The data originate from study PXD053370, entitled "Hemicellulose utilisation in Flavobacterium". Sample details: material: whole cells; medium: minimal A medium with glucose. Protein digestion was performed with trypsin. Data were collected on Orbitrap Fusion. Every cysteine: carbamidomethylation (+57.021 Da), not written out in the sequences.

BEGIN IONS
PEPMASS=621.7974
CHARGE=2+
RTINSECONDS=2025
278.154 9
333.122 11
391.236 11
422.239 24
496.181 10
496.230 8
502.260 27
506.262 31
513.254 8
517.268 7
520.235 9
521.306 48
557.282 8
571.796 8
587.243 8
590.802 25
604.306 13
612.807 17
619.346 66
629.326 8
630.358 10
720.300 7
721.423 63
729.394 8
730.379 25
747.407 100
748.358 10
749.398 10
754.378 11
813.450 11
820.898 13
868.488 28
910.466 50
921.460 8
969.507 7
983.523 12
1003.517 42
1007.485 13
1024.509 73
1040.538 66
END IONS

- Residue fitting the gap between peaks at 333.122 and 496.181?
  Observed 163.059, residue mass 163.063, matched to tyrosine (Y).

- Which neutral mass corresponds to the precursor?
  1241.580 Da, i.e. (m/z − 1.00728) × 2.

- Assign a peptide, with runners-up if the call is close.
  SMNYQLDLMK, probability 99%

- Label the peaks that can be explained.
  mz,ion
747.407,y6
1024.509,y8
619.346,y5
910.466,y7
506.262,y4
730.379,y6-NH3
1007.485,y8-NH3
333.122,b3
391.236,y3
496.181,b4
520.235,internal YQLD
278.154,y2
729.394,y6-H2O
720.300,b6-NH3

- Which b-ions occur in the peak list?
  b3 and b4.

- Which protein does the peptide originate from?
  tRNA (Cmo5U34)-methyltransferase (cmoA, A0AAC9D1T9, Flavobacterium anhuiense), residues 203 to 212; it is shared, with other genes numbering 2.

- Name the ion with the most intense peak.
  Peak at m/z 747.407, assigned y6: the last 6 residues (QLDLMK), charge 1+.